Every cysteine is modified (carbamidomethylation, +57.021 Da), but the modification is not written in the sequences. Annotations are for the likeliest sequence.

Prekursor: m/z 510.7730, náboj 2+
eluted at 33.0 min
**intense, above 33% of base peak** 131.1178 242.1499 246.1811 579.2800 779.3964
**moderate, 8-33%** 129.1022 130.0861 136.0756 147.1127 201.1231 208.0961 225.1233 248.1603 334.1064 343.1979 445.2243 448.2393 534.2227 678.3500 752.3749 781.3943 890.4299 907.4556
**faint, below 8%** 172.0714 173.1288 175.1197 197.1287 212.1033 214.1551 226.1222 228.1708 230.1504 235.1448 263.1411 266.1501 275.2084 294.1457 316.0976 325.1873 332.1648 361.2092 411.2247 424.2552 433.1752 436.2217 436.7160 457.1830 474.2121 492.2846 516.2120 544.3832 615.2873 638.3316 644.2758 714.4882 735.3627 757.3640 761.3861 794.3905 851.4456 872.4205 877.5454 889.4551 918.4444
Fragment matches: y(1)+ +K 147.1127 | y(2)+ +V 246.1811 | y(3)+ +D 361.2092 | y(4)+ +S 448.2393 | y(5)+ +M 579.2800 | y(6)+ +V 678.3500 | y(7)+ +T 779.3964 | y(8)+ +Q 907.4556 | b(2)+ +LQ 242.1499 | b(3)+ +T 343.1979 | y(1)-H2O+ 129.1022 | y(1)-NH3+ 130.0861 | y(2)-H2O+ 228.1708 | y(7)-H2O+ 761.3861 | y(8)-NH3+ 890.4299 | y(8)-H2O++ 445.2243 | b(2)-NH3+ 225.1233 | b(3)-H2O+ 325.1873 | b(4)-H2O+ 424.2552 | a(2)+ 214.1551 | internal TV-CO 173.1288 | internal TV 201.1231 | internal MSD-H2O 316.0976 | internal TVM 332.1648 | internal MSD 334.1064 | internal VMSD 433.1752
Peptide call: LQTVMSDVK
Reliability: 0.99
Modified residues: none
Chemical formula: C43H77N11O15S
Mass error: -0.7 ppm
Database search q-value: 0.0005
Protein match: Vitellogenin domain-containing protein (apobb.1, A0A8C4GX89)
Protein positions: 2122-2130
Taxon: Dicentrarchus labrax
Measured neutral mass: 1019.531 Da
Order not fixed by the main ion series: none

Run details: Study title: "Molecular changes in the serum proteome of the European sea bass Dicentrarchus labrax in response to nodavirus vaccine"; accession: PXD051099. In terms of species, the sample is from Dicentrarchus labrax. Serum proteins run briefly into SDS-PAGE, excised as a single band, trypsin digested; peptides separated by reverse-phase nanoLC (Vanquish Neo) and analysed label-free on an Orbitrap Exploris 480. Recorded for this sample: material: blood serum. Proteins were subjected to digestion with trypsin. Run on Orbitrap Exploris 480.